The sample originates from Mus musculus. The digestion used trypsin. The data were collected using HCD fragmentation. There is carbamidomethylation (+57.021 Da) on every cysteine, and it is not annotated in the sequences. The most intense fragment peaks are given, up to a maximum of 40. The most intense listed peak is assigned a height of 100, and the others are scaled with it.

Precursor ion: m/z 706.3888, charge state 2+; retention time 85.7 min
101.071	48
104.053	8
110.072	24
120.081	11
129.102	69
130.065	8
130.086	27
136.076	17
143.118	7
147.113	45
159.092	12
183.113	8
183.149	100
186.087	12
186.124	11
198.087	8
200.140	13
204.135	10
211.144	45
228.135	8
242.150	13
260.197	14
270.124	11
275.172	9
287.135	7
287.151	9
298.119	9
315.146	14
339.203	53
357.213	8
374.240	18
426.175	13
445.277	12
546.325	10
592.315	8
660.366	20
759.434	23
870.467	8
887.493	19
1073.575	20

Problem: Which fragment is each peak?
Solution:
* 147.113 = y(1) +K
* 260.197 = y(2) +I
* 374.240 = y(3) +N
* 445.277 = y(4) +A
* 546.325 = y(5) +T
* 660.366 = y(6) +N
* 759.434 = y(7) +V
* 887.493 = y(8) +Q
* 1073.575 = y(9) +W
* 211.144 = b(2) +PL
* 339.203 = b(3) +Q
* 129.102 = y(1)-18
* 130.086 = y(1)-17
* 357.213 = y(3)-17
* 870.467 = y(8)-17
* 592.315 = y(10)-18(2+)
* 183.149 = a(2)
* 186.087 = int AN
* 200.140 = int QV-28
* 228.135 = int QV
* 242.150 = int LQ
* 287.135 = int NTA
* 287.151 = int QW-28
* 315.146 = int QW
* 101.071 = immonium Q
* 159.092 = immonium W

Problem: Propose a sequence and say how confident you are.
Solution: PLQWQVNTANIK 99%

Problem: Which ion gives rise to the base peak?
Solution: m/z 183.149 represents a(2), namely the first 2 residues (PL), charge 1+, minus CO.

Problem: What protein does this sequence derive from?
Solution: Myosin XVB (Myo15b, I7HPW8), residues 2884 to 2895.

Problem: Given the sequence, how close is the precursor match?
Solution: With a calculated m/z of 706.3883, the error comes to +0.8 ppm.

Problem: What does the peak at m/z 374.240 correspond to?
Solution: That's y(3) at m/z 374.240, in other words the last 3 residues (NIK), charge 1+.